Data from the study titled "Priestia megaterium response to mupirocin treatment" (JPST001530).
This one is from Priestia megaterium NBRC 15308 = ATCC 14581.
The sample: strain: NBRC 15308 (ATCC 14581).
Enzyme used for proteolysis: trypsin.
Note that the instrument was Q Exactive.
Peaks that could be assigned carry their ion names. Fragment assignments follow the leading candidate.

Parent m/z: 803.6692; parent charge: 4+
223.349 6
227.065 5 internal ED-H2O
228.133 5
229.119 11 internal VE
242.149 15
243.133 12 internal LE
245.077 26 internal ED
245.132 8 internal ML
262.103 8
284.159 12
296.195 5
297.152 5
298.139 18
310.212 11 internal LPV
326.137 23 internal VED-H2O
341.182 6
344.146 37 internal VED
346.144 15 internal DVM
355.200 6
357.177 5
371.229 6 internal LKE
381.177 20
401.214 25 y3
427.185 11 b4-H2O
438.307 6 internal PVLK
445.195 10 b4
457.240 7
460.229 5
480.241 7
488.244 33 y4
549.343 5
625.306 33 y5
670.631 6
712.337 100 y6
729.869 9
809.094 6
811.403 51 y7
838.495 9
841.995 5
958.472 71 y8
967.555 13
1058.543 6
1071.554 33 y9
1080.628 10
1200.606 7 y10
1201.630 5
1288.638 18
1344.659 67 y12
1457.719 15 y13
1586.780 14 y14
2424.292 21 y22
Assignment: TVEDVMLPVLKETGLELGSELFVSHSPER
Confidence: probable
Modified residues: none
Calculated mass: 3210.6482 Da
Precursor mass error: -0.2 ppm
Intensity explained: 75%
Bonds covered: 13 of 28
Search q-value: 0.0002
Organism: Priestia megaterium
Observed mass: 3210.648 Da
Order not shown by the fragments: T1-D4, V5-L7, P8-L15, G18-S19, P27-R29